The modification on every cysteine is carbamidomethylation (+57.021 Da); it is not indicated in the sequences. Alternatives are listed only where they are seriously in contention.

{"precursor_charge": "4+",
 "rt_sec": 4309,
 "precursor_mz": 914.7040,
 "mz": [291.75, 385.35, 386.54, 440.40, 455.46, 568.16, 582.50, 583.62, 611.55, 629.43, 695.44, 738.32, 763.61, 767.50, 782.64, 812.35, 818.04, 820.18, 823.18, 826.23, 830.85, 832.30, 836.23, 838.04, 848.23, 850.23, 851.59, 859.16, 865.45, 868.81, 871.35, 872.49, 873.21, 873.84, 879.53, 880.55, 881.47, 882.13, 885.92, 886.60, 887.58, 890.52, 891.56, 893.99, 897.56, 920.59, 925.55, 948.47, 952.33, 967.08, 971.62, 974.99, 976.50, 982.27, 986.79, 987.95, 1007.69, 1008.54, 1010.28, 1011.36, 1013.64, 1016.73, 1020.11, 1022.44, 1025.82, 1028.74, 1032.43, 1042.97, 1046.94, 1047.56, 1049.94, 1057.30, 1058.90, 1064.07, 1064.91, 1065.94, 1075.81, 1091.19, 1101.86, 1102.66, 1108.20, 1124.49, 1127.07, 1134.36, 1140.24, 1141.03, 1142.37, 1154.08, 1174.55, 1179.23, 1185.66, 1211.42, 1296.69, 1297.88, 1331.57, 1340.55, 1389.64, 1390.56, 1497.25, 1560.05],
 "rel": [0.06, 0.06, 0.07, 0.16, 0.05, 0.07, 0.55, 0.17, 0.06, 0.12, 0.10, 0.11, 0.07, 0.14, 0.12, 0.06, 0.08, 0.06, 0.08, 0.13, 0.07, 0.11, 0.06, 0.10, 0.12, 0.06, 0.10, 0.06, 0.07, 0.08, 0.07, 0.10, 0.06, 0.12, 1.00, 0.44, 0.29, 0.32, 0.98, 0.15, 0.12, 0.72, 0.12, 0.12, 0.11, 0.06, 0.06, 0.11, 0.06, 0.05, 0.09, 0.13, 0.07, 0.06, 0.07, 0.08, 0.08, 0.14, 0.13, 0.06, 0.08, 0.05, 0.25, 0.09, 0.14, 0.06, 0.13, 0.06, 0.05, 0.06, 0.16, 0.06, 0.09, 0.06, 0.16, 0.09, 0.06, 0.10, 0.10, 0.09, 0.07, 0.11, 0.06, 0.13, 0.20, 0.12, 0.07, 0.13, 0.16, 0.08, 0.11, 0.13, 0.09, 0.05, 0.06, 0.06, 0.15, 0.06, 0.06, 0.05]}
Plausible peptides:
* HTFSGVASVESSS(+79.97)GEAFHVGKTPIVGQPSIPGGPVR, 25%
* HTFSGVASVESS(+79.97)SGEAFHVGKTPIVGQPSIPGGPVR, 25%
* HTFSGVASVES(+79.97)SSGEAFHVGKTPIVGQPSIPGGPVR, 20%
* HTFSGVAS(+79.97)VESSSGEAFHVGKTPIVGQPSIPGGPVR, 15%
Source protein: Alpha-2-HS-glycoprotein (AHSG, P12763)
Fragment matches under the best match: 440.40 -> y9++; 455.46 -> b4-H2O; 582.50 -> y6; 583.62 -> y6 isotope; 611.55 -> b6-H2O; 629.43 -> b6; 695.44 -> y7; 738.32 -> y15++; 782.64 -> y8; 830.85 -> y17++; 879.53 -> y9; 880.55 -> y9 isotope; 886.60 -> b9; 890.52 -> precursor-H3PO4++++; 1007.69 -> y10; 1010.28 -> y30+++; 1022.44 -> y20++; 1064.91 -> y11; 1065.94 -> y11 isotope; 1140.24 -> y34+++; 1296.69 -> b25++; 1340.55 -> b27-H3PO4++; 1389.64 -> b27++

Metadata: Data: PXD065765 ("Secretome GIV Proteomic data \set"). Sample: Grouper iridovirus. Digestion: trypsin. Run on LTQ Orbitrap Velos, fragmented with CID. MS2 resolution: low (0.5 m/z tolerance).